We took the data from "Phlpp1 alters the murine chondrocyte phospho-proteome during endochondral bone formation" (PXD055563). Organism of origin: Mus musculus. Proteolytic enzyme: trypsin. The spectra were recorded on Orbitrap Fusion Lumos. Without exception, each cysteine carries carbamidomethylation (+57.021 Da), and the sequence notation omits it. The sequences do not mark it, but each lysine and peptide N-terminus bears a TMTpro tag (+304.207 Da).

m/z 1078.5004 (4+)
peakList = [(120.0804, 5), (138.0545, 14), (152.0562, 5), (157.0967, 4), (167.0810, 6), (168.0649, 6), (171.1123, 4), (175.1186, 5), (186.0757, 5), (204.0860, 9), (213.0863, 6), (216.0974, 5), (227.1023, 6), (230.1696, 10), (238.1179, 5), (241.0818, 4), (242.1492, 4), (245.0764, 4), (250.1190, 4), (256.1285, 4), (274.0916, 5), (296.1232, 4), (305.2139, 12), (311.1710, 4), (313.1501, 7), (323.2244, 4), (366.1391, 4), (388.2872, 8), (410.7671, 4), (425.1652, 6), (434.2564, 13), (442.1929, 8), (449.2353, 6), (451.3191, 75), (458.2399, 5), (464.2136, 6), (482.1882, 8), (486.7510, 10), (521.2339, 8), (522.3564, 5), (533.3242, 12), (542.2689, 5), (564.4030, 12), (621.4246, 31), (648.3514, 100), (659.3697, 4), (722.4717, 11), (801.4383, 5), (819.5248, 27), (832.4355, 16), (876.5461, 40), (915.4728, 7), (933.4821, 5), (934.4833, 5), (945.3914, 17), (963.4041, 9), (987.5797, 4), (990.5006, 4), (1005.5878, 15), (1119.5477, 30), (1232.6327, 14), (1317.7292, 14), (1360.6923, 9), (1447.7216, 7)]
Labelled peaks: y1 +K = 451.3191 | y2 +L = 564.4030 | y3 +G = 621.4246 | y4 +T = 722.4717 | y5 +P = 819.5248 | y6 +G = 876.5461 | y7 +E = 1005.5878 | y10 +PSQ = 1317.7292 | y10++ = 659.3697 | b1 +E = 434.2564 | b2 +V = 533.3242 | b3 +D = 648.3514 | b5 +PS = 832.4355 | b6 +T = 933.4821 | b7 +G = 990.5006 | b8 +E = 1119.5477 | b9 +L = 1232.6327 | b10 +Q = 1360.6923 | b11 +S = 1447.7216 | y7-H2O = 987.5797 | b6-H2O = 915.4728 | internal-GL = 171.1123 | internal-DP = 213.0863 | internal-QS = 216.0974 | internal-PE = 227.1023 | internal-GPT-H2O = 238.1179 | internal-LQ = 242.1492 | internal-GPT = 256.1285 | internal-PSQ = 313.1501 | internal-PSQE = 442.1929 | cleaved tag = 305.2139 | b6 M+1 = 934.4833
Likeliest peptide: EVDPSTGELQSLQM[Oxidation]PESEGPS[Phospho]S[Phospho]LDPSQEGPTGLK (very low, 30%) or EVDPSTGELQSLQM[Oxidation]PES[Phospho]EGPS[Phospho]SLDPSQEGPTGLK (very low, 30%) or EVDPSTGELQSLQM[Oxidation]PES[Phospho]EGPSS[Phospho]LDPSQEGPTGLK (very low, 30%)
Same sequence; the site is what is uncertain.
Protein: Sequestosome-1 (Sqstm1, Q64337) | Measured neutral mass: 4309.972 Da